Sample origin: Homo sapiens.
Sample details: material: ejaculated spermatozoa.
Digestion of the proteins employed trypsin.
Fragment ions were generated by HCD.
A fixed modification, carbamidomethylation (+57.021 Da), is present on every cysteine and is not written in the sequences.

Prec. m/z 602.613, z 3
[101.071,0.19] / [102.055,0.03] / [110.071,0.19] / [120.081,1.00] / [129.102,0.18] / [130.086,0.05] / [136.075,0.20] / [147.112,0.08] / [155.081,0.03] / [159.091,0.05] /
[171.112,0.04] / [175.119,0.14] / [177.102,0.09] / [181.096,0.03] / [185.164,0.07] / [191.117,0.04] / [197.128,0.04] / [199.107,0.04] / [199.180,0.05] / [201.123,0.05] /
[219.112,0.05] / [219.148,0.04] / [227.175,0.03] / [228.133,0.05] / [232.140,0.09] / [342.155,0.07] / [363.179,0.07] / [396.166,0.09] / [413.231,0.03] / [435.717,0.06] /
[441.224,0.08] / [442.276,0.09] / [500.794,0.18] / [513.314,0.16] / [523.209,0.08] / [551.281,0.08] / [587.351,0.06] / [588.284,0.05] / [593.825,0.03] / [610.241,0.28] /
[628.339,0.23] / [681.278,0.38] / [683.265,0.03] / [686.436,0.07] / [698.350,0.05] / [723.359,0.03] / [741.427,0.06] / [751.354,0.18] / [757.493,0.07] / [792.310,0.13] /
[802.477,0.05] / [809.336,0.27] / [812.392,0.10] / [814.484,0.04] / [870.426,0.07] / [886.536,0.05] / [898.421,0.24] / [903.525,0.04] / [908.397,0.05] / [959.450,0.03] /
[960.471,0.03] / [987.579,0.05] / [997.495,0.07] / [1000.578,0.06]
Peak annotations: Imm-F = 120.081; y6 = 681.278; y5 = 610.241; y7 = 809.336; b7 = 898.421; Imm-Y = 136.075; Imm-Q = 101.071; Imm-H = 110.071; b6 = 751.354; y1 = 175.119; y7-NH3 = 792.310; a2 = 177.102; y2 = 232.140; y7-H2O^2 = 396.166; y4 = 523.209; b4 = 441.224; b3 = 342.155; y3 = 363.179; b8 = 997.495; a7 = 870.426; y8 = 908.397; int. VQ = 228.133; a6 = 723.359; a4 = 413.231
Putative peptide: FGHVFYFVQASCMGR
Est. probability: 0.99
PTMs: only the fixed ones; Monoisotopic mass: 1804.8178 Da; Protein match: Arrestin domain-containing protein 5 (ARRDC5, A6NEK1); Protein positions: 127-141; Residues the ladder does not order: F1-H3, F5-Y6